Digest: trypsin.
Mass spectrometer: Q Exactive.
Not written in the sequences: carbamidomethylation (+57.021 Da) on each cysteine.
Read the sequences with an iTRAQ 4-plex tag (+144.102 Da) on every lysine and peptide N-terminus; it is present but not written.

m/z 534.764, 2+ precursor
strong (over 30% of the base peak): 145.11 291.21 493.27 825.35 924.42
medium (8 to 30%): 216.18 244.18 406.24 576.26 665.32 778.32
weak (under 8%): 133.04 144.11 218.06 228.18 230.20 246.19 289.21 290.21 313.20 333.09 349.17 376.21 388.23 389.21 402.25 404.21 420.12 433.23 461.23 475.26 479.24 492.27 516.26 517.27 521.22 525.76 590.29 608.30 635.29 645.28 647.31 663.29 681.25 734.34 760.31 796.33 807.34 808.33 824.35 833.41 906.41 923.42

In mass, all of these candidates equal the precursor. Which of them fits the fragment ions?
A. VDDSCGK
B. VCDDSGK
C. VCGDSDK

C, i.e. VCGDSDK.

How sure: 0.99
What each peak is: imm(C(cam)) (133.04), tag ion (145.11), a1+ (216.18), internal-CG (218.06), b1+ (244.18), y1+ (291.21), internal-CGD (333.09), a2+ (376.21), y2-H2O+ (388.23), y2-NH3+ (389.21), b2+ (404.21), y2+ (406.24), internal-CGDS (420.12), b3+ (461.23), y3-H2O+ (475.26), y3+ (493.27), precursor-H2O++ (525.76), b4+ (576.26), y4-H2O+ (590.29), y4+ (608.30), a5+ (635.29), b5-H2O+ (645.28), y5-H2O+ (647.31), b5+ (663.29), y5+ (665.32), b6-H2O+ (760.31), b6+ (778.32), y6-H2O+ (807.34), y6-NH3+ (808.33), y6+ (825.35)